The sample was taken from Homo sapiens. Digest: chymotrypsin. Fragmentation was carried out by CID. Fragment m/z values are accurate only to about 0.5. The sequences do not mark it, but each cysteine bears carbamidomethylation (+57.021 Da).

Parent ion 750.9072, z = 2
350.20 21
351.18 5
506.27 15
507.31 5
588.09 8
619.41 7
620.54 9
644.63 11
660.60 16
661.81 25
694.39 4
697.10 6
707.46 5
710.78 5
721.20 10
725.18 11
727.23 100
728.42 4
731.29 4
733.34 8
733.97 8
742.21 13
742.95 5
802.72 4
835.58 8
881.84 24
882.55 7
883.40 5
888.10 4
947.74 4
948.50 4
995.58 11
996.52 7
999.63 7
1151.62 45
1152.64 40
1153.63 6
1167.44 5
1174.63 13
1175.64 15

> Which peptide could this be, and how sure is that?
VNLPEESLLRPAY
Conf.: confident

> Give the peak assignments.
350.20 → y3
506.27 → y4
619.41 → y5
1174.63 → y10
644.63 → y11 2+
882.55 → b8
995.58 → b9
1151.62 → b10
660.60 → b12 2+
742.21 → precursor-H2O 2+
351.18 → y3 iso1
507.31 → y4 iso1
883.40 → b8 iso1
996.52 → b9 iso1
1152.64 → b10 iso1